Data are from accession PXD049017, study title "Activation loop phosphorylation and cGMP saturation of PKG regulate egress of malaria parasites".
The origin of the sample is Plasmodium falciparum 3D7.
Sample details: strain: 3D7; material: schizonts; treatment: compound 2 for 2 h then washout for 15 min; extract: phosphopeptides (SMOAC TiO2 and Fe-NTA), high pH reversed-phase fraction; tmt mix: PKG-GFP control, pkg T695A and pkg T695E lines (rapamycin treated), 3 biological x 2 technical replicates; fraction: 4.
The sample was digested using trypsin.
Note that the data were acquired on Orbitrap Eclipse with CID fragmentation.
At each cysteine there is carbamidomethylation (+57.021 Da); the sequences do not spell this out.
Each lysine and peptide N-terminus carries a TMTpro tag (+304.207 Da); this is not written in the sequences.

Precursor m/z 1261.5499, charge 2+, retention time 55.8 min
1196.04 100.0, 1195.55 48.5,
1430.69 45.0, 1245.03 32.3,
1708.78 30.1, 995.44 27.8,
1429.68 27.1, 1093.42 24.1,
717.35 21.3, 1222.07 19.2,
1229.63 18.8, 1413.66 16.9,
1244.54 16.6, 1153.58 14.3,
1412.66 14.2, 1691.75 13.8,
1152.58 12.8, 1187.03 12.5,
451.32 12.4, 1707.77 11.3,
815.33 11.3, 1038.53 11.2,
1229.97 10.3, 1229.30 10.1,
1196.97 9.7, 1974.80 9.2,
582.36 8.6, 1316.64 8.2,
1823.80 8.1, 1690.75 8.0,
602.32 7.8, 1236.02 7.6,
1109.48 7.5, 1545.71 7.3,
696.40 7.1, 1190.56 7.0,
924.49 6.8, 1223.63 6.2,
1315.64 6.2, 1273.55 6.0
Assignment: NNS[Phospho]DYDNYNNNNNMK - 0.99
Molecular formula: C88[13C]14H155N26[15N]4O40PS
Calculated mass: 2521.0826 Da
Precursor mass error: +1.0 ppm
Explained intensity: 47%
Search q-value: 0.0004
Species: Plasmodium falciparum
Order taken from the database: N1-D4, Y5-D6
Fragment matches: y9 M+1 (1430.69) | b6-H3PO4 (995.44) | y9 (1429.68) | b6 (1093.42) | b4-H3PO4 (717.35) | y9-NH3 M+1 (1413.66) | y7 M+1 (1153.58) | y9-NH3 (1412.66) | y11-NH3 M+1 (1691.75) | y7 (1152.58) | y1 (451.32) | y11 (1707.77) | b4 (815.33) | y6 (1038.53) | y2 (582.36) | y8 M+1 (1316.64) | y11-NH3 (1690.75) | b3-H3PO4 (602.32) | b7-H3PO4 (1109.48) | y3 (696.40) | y5 (924.49) | y8 (1315.64)